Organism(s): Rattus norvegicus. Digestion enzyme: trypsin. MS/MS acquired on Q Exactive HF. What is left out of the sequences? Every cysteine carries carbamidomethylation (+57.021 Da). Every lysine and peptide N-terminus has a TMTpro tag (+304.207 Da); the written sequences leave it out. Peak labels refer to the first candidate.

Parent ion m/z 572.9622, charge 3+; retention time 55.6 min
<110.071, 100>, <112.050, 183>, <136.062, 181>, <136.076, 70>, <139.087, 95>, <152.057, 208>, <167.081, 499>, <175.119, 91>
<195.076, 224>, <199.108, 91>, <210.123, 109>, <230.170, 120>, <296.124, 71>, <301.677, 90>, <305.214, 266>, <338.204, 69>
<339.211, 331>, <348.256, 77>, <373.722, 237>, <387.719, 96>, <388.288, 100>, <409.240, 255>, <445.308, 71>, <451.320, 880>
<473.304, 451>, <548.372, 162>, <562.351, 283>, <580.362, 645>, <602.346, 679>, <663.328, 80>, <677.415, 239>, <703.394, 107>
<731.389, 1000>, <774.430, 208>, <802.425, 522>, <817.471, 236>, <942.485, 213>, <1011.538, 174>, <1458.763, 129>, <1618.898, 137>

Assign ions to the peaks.
731.389 b4, 451.320 y1, 602.346 b3, 580.362 y2, 802.425 b5, 473.304 b2, 339.211 y3 2+, 562.351 y2-H2O, 305.214 tag ion, 409.240 y5-H3PO4 2+, 677.415 y3, 373.722 y4-H3PO4 2+, 817.471 y5-H3PO4, 942.485 b7-H3PO4, 774.430 a5, 703.394 a4, 445.308 a2

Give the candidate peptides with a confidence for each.
PAEEAAS[Phospho]PEK
Certainty: very strong, 99%

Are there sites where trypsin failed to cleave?
None.

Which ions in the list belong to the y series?
y1, y2 and y3.

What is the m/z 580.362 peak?
You are looking at y2 at m/z 580.362, which corresponds to the last 2 residues (EK), charge 1+.